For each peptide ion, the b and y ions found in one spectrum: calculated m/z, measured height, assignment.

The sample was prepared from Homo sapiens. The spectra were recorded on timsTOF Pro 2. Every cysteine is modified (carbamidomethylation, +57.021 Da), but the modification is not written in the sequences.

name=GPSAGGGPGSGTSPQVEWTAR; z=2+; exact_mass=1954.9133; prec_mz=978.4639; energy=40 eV
  533.283, 100 y4
  484.215, 95 b7
  638.289, 69 b9
  1073.537, 63 y9
  986.505, 60 y8
  662.326, 49 y5
  725.321, 40 b10
  347.204, 24 y3
  1423.645, 24 b17
  1174.585, 12 y10
  1231.607, 11 y11

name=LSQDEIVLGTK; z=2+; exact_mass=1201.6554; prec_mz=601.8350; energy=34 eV
  517.334, 100 y5
  874.488, 87 y8
  573.251, 83 b5
  305.182, 73 y3
  785.404, 64 b7
  444.209, 58 b4
  630.419, 44 y6
  1089.579, 44 y10
  1002.547, 43 y9
  686.336, 41 b6
  418.266, 31 y4
  759.461, 8 y7

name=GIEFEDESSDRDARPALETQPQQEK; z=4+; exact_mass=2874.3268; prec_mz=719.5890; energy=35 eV
  532.273, 100 y4
  748.397, 60 y13++
  858.432, 59 y7
  888.395, 56 b16++
  1124.012, 51 b20++
  447.224, 49 b4
  404.214, 48 y3
  629.325, 40 y5
  987.474, 37 y8
  1300.597, 37 b23++
  1009.458, 17 b18++

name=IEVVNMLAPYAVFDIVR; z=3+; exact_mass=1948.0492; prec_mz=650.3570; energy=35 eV
  649.367, 100 y5
  748.435, 76 y6
  686.354, 69 b6
  575.816, 60 y10++
  1079.588, 56 y9
  274.187, 54 y2
  819.472, 44 y7
  502.298, 40 y4
  982.536, 40 y8
  387.271, 40 y3
  632.358, 36 y11++
  870.475, 35 b8
  555.314, 31 b5
  1150.625, 29 y10

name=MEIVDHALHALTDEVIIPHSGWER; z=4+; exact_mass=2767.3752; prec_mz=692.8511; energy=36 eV
  386.180, 100 y6++
  559.277, 77 b10++
  523.758, 73 b9++
  597.325, 60 y10++
  491.249, 58 y8++
  909.450, 57 b8
  723.856, 51 b13++
  981.490, 47 y8
  634.294, 46 y5
  771.353, 46 y6
  261.090, 42 b2
  1437.712, 40 y12
  826.426, 38 y14++
  434.707, 37 y7++
  547.262, 37 y4
  788.377, 35 b14++
  1117.546, 35 b10
  666.342, 33 b12++
  837.911, 33 b15++
  930.474, 33 y16++
  374.174, 22 b3
  868.406, 15 y7
  1094.574, 14 y9

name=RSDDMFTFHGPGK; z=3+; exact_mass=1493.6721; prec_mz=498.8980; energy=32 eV
  474.194, 100 b4
  605.235, 20 b5
  244.140, 18 b2
  743.383, 14 y7
  359.167, 13 b3
  301.187, 13 y3
  890.452, 13 y8
  853.351, 12 b7
  321.672, 12 y6++
  752.303, 12 b6
  427.179, 11 b7++
  358.208, 9 y4
  495.267, 8 y5
  1000.419, 7 b8
  642.336, 5 y6
  1194.500, 3 b10
  626.277, 2 y11++

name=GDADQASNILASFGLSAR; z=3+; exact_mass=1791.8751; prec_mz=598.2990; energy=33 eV
  808.431, 100 y8
  503.294, 85 y5
  650.362, 65 y6
  333.188, 65 y3
  921.515, 58 y9
  446.272, 48 y4
  872.374, 46 b9
  487.178, 45 b5
  558.215, 45 b6
  759.290, 44 b8
  737.394, 41 y7
  645.247, 40 b7
  1306.711, 33 y13
  359.120, 30 b4
  985.458, 15 b10
  1034.599, 15 y10

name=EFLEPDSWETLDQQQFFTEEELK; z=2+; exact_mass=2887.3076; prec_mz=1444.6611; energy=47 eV
  389.239, 100 y3
  895.441, 90 y7
  518.282, 61 y4
  1004.436, 59 b8
  519.245, 35 b4
  1133.479, 32 b9